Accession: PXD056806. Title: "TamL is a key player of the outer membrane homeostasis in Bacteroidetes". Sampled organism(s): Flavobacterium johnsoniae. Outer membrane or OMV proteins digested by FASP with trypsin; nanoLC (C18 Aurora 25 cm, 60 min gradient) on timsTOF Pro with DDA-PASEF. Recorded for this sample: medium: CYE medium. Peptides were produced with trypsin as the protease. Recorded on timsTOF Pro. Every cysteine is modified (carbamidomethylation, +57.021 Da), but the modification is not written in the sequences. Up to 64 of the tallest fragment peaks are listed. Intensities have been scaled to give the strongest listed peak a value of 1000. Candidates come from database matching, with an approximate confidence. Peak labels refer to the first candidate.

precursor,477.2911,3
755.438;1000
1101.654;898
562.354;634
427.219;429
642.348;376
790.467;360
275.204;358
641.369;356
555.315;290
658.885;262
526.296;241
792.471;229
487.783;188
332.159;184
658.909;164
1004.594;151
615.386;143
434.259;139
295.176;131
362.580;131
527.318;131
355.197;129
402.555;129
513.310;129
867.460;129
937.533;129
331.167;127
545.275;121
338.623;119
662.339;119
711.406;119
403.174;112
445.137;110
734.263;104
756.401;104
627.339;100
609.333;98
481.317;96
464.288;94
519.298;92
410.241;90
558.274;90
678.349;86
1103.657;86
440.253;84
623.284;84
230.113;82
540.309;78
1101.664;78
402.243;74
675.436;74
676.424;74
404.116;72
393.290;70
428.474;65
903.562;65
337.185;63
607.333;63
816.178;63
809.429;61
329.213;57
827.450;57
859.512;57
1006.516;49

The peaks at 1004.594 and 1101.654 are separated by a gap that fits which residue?
A residue mass of 97.053, that of proline (P), matches the observed gap of 97.060.

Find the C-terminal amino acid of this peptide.
Lysine [K].

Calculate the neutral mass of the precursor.
1428.851 Da; that is (m/z − 1.00728) times 3.

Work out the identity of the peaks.
275.204 y2 +KK | 562.354 y5 +SSL | 675.436 y6 +I | 790.467 y7 +D | 903.562 y8 +I | 1004.594 y9 +T | 1101.654 y10 +P | 615.386 y11²⁺ +K | 658.885 y12²⁺ +S | 329.213 b3 +ISK | 527.318 b5 +PT | 755.438 b7 +ID | 937.533 b9-H2O | 427.219 int PTID

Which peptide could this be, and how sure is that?
ISKPTIDISSLKK (prob. 99%)

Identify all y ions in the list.
y2, y5, y6, y7, y8, y9, y10, y11 and y12.

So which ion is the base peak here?
What appears at m/z 755.438 is b7, namely the first 7 residues (ISKPTID), charge 1+.

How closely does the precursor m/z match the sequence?
Taking 477.2923 as the calculated m/z, the error equals -2.6 ppm.

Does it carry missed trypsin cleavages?
n = 1; after K12.